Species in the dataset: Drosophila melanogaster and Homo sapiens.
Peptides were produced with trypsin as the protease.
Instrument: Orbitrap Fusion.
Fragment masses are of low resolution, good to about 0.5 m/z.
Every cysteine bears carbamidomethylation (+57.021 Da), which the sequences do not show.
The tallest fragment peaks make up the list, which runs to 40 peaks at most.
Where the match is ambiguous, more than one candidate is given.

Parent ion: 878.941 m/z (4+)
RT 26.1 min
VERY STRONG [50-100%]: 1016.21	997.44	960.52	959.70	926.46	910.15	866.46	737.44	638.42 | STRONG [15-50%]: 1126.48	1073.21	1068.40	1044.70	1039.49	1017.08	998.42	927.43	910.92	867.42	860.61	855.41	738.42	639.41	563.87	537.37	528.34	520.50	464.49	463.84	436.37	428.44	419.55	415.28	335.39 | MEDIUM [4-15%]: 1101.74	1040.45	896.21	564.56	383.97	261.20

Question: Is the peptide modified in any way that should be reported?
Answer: No.

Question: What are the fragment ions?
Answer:
| m/z | ion |
|---|---|
| 335.39 | y3 +STK |
| 436.37 | y4 +T |
| 537.37 | y5 +T |
| 638.42 | y6 +T |
| 737.44 | y7 +V |
| 866.46 | y8 +E |
| 997.44 | y9 +M |
| 1068.40 | y10 +A |
| 855.41 | b8 |
| 428.44 | b8^2 |
| 926.46 | b9 +A |
| 463.84 | b9^2 |
| 1039.49 | b10 +I |
| 520.50 | b10^2 |
| 1126.48 | b11 +S |
| 563.87 | b11^2 |
| 860.61 | b16^2 |
| 910.15 | b17^2 +V |
| 959.70 | b18^2 +V |
| 1016.21 | b19^2 +L |
| 1044.70 | b20^2 +G |
| 1073.21 | b21^2 +G |
| 1101.74 | b22^2 +G |
| 639.41 | y6 isotope |
| 738.42 | y7 isotope |
| 867.42 | y8 isotope |
| 927.43 | b9 isotope |
| 998.42 | y9 isotope |
| 1040.45 | b10 isotope |

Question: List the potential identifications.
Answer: {"TERPVNSAAISPIMDHVVLGGGQDAMEVTTTSTK": 0.99}